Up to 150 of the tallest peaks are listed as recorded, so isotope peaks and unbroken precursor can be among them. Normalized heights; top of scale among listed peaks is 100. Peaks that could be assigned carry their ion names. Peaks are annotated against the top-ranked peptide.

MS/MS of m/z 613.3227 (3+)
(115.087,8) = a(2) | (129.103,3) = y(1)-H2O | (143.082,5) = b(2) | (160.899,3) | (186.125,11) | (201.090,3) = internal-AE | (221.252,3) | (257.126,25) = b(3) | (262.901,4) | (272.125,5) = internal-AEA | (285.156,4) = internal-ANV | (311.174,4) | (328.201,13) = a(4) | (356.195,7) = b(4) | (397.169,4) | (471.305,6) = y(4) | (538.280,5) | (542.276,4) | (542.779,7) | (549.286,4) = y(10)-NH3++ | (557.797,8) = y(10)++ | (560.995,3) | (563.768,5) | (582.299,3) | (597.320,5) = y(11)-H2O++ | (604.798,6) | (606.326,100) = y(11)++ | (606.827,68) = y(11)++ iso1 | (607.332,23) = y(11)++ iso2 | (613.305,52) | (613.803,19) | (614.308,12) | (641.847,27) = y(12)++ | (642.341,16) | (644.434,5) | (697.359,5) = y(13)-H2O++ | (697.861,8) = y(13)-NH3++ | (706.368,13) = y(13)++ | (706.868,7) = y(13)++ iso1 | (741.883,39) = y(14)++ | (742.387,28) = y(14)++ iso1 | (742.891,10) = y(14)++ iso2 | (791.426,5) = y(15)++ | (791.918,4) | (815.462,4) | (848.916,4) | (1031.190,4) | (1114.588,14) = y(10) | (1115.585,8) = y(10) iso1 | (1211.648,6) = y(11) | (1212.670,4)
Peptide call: AANVAEAPPSDESKPARK [0.99]
Modifications: none; Formula: C77H128N24O28; Monoisotopic mass: 1836.9330 Da; Precursor error: +7.2 ppm; Matched intensity: 71%; Bonds covered: 8 of 17; Peptide ends: one end was not made by the enzyme; Stretches of unproven order: P9-K14, P15-K18

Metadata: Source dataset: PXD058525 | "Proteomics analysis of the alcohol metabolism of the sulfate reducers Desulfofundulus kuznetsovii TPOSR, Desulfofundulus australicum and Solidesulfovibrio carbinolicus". Sample details: material: cells; genotype: wild type; treatment: electron donor: methanol; dose: 20 mM; medium: sulfate basal medium with cobalt and vitamin B12; time: mid-exponential phase. The sample was digested using trypsin. Note that the data were acquired on Orbitrap Exploris 480 with HCD fragmentation.